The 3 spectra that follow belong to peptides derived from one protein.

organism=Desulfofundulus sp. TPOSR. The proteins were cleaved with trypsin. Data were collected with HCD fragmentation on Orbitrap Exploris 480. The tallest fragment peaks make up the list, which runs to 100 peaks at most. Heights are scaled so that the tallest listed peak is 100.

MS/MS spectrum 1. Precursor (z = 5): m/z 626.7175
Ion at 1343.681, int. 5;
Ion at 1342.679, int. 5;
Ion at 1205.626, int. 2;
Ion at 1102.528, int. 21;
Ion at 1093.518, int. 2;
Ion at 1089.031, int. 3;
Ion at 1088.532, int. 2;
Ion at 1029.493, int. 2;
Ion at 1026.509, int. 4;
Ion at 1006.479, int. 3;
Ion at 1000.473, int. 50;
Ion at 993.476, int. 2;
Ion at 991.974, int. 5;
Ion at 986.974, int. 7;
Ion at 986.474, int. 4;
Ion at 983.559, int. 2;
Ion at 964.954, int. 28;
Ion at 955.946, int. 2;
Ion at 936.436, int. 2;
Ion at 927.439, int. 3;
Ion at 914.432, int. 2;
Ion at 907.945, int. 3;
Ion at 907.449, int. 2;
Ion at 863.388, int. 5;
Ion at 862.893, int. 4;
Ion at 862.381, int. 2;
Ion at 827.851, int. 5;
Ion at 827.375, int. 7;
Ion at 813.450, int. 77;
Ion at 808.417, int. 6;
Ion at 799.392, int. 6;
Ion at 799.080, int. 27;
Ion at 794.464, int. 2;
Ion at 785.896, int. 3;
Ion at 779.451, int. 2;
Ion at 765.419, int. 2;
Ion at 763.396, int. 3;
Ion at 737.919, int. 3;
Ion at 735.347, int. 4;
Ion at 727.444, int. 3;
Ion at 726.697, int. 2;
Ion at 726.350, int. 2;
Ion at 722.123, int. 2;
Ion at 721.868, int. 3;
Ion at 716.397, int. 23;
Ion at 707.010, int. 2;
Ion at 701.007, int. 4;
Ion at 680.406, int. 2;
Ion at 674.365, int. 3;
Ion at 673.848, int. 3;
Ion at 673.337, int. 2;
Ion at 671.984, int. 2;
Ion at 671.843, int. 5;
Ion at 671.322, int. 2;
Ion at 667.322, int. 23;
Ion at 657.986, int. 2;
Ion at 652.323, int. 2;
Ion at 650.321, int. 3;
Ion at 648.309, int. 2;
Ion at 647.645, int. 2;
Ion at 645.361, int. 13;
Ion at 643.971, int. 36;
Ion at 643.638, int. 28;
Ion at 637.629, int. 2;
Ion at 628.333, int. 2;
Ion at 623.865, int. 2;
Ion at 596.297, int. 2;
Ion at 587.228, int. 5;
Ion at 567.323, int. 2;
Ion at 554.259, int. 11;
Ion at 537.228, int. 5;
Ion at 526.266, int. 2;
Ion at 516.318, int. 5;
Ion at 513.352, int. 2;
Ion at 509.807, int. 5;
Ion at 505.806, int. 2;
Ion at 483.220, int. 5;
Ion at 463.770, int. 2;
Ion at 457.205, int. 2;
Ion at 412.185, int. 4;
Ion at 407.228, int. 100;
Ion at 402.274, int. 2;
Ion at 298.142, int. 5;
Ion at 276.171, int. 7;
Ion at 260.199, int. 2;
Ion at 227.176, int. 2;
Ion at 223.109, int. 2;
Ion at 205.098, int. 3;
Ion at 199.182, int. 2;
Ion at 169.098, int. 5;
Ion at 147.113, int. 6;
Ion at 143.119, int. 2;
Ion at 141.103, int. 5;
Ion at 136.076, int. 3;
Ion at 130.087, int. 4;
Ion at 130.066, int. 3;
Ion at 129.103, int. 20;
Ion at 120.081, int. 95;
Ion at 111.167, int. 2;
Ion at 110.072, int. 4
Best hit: FKTMQGYHVLHPMGWDAFGLPAENAAIK
Match confidence: 0.99
Alternative assignments: none found
Peak annotations: y1 at 147.113, y2 at 260.199, y4 at 402.274, y5 at 516.318, y6 at 645.361, y7 at 716.397, y8 at 813.450, y8++ at 407.228, y9++ at 463.770, y10 at 983.559, b2 at 276.171, b8 at 993.476, b10 at 1205.626, b11 at 1342.679, b11++ at 671.843, b13++ at 785.896, b15++ at 907.449, b16++ at 964.954, b16+++ at 643.638, b17++ at 1000.473, b17+++ at 667.322, b19++ at 1102.528, b19+++ at 735.347, y1-H2O at 129.103, y1-NH3 at 130.087, y6-NH3 at 628.333, b16-H2O++ at 955.946, b19-H2O++ at 1093.518, internal-PA-CO at 141.103, internal-PA at 169.098, internal-FG at 205.098, internal-PAE at 298.142, internal-PAEN at 412.185, internal-PAENA at 483.220, internal-PAENAA at 554.259, internal-PMGWD at 587.228, imm. H at 110.072, imm. F at 120.081, imm. Y at 136.076, b16+++ 13C at 643.971, b15++ 13C at 907.945, b11 13C at 1343.681

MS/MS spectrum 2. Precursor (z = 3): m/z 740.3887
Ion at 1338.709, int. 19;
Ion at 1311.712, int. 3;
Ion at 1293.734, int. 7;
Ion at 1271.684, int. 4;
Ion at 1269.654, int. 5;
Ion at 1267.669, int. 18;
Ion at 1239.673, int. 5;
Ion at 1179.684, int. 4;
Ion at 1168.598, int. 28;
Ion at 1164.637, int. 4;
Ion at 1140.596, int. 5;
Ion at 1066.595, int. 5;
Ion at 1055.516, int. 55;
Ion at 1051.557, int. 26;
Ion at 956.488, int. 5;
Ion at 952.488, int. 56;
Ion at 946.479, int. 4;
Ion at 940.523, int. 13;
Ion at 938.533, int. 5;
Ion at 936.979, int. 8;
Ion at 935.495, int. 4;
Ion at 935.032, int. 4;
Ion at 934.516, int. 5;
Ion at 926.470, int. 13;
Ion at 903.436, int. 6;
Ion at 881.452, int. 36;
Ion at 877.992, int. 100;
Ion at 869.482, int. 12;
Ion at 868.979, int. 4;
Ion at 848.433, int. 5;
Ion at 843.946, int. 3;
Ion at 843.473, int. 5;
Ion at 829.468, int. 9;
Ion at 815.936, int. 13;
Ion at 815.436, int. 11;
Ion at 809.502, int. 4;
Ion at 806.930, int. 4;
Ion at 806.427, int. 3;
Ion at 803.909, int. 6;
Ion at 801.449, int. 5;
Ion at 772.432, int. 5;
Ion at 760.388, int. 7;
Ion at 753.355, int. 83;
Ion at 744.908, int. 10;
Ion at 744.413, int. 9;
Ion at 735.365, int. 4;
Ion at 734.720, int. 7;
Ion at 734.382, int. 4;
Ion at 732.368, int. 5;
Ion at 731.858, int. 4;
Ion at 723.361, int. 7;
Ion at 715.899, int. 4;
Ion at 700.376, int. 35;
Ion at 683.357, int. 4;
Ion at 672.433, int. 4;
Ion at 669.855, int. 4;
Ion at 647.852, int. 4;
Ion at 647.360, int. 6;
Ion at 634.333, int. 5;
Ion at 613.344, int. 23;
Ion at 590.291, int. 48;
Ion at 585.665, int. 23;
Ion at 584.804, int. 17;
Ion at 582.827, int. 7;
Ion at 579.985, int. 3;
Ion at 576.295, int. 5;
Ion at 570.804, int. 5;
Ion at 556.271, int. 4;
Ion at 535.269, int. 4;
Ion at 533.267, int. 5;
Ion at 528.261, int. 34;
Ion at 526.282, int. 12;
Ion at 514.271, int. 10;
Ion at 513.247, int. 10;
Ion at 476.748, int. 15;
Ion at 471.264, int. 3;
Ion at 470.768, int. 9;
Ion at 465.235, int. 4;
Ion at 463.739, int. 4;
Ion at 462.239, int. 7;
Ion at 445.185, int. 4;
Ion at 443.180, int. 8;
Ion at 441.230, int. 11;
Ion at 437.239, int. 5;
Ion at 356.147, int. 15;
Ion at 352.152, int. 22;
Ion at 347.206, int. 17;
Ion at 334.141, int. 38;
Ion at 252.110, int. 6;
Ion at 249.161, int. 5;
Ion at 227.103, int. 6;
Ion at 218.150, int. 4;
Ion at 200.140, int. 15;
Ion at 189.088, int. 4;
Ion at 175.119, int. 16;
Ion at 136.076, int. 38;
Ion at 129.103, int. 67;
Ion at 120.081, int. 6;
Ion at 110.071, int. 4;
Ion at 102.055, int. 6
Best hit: SRGNVVSPEEIVAKYGADTAR
Match confidence: 0.99
Alternative assignments: none found
Peak annotations: y1 at 175.119, y3 at 347.206, y5 at 533.267, y6 at 590.291, y7 at 753.355, y8 at 881.452, y8++ at 441.230, y9 at 952.488, y9++ at 476.748, y10 at 1051.557, y10++ at 526.282, y11 at 1164.637, y11++ at 582.827, y14++ at 760.388, y15++ at 803.909, b5 at 514.271, b6 at 613.344, b7 at 700.376, b9 at 926.470, b9++ at 463.739, b10 at 1055.516, b10++ at 528.261, b11 at 1168.598, b11++ at 584.804, b12 at 1267.669, b12++ at 634.333, b13 at 1338.709, b13++ at 669.855, b15++ at 815.436, b16++ at 843.946, b18++ at 936.979, b11-NH3++ at 576.295, b15-H2O++ at 806.427, b15-NH3++ at 806.930, a12 at 1239.673, precursor-H2O+++ at 734.382, precursor-NH3+++ at 734.720, internal-AK at 200.140, internal-PE at 227.103, internal-PEE at 356.147, internal-SPEE at 443.180, imm. E at 102.055, imm. Y at 136.076, b15++ 13C at 815.936

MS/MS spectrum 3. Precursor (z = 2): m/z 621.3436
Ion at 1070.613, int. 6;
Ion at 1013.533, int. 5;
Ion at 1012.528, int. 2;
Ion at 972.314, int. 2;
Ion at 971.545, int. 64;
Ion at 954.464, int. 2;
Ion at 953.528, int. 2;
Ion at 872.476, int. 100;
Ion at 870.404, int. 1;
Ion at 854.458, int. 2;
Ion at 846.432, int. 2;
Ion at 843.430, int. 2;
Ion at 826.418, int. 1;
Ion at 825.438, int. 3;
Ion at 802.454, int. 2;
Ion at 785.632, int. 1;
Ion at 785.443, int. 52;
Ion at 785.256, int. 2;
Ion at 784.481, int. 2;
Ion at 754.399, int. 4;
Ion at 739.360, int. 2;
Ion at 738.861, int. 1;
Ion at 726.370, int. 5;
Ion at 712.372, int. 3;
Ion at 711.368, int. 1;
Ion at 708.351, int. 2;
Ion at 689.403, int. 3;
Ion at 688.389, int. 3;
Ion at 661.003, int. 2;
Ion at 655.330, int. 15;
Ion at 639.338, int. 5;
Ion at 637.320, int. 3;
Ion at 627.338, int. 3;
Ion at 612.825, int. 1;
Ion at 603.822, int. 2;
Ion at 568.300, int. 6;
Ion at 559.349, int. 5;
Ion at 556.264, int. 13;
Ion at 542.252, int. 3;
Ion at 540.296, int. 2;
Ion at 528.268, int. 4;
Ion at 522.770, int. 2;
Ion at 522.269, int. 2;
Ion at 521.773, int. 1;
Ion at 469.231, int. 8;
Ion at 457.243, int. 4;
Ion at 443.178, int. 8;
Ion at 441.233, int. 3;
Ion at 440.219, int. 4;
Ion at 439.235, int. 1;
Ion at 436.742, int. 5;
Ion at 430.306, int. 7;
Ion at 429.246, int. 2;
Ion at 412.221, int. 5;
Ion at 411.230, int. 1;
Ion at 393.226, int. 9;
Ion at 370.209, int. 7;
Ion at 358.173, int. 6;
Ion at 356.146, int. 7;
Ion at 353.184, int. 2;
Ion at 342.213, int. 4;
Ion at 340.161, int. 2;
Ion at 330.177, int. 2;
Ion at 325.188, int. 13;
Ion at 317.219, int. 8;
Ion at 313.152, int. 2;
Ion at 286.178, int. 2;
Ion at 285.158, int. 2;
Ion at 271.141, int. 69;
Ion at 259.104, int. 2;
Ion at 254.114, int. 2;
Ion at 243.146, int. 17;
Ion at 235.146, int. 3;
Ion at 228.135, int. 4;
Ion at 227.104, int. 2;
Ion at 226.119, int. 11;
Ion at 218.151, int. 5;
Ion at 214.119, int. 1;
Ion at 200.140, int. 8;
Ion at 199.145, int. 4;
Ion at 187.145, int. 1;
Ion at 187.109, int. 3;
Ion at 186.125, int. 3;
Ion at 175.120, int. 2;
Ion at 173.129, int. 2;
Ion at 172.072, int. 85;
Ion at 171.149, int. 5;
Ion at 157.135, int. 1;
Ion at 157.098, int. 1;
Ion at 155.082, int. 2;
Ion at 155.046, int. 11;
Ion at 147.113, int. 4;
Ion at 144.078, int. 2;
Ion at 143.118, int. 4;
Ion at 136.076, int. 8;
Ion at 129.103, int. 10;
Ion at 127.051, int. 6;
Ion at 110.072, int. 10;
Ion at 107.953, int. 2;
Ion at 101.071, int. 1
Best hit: GNVVSPEEIVAK
Match confidence: 0.99
Alternative assignments: none found
Peak annotations: y1 at 147.113, y2 at 218.151, y3 at 317.219, y4 at 430.306, y5 at 559.349, y6 at 688.389, y7 at 785.443, y7++ at 393.226, y8 at 872.476, y8++ at 436.742, y9 at 971.545, y10 at 1070.613, b2 at 172.072, b3 at 271.141, b4 at 370.209, b5 at 457.243, y1-H2O at 129.103, y2-H2O at 200.140, y8-H2O at 854.458, y9-H2O at 953.528, b2-NH3 at 155.046, b3-NH3 at 254.114, b4-NH3 at 353.184, b5-H2O at 439.235, b5-NH3 at 440.219, a2 at 144.078, a3 at 243.146, a4 at 342.213, a5 at 429.246, precursor-NH3++ at 612.825, internal-VV-CO at 171.149, internal-NV-CO at 186.125, internal-VS at 187.109, internal-VV at 199.145, internal-NV at 214.119, internal-PE at 227.104, internal-VVS at 286.178, internal-PEE at 356.146, internal-SPEE at 443.178, internal-PEEI at 469.231, internal-PEEIV at 568.300, internal-PEEIVA at 639.338

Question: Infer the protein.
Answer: Leucine--tRNA ligase (leuS, A0A1M6FH36, Desulfofundulus thermosubterraneus).

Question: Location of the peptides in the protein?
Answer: FKTMQGYHVLHPMGWDAFGLPAENAAIK (114-141), SRGNVVSPEEIVAKYGADTAR (636-656), GNVVSPEEIVAK (638-649).

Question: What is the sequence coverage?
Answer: Of 876 residues, they cover 49 (6%).